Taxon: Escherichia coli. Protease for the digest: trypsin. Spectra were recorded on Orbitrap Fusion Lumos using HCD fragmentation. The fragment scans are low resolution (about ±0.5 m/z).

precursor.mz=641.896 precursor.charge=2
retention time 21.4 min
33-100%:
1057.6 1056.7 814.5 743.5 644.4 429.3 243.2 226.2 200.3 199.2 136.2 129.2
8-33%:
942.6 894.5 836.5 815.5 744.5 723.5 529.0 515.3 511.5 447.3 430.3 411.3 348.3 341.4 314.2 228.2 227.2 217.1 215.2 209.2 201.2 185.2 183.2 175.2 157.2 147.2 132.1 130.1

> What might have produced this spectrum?
LINQAVEIVRK
Assignment confidence: confident, 99%

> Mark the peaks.
129.2 -> y1-H2O+, 147.2 -> y1+, 199.2 -> a2+, 209.2 -> b2-H2O+, 341.4 -> b3+, 515.3 -> y4+, 529.0 -> y9++, 644.4 -> y5+, 743.5 -> y6+, 744.5 -> y6+ 13C, 814.5 -> y7+, 815.5 -> y7+ 13C, 942.6 -> y8+, 1056.7 -> y9+, 1057.6 -> y9+ 13C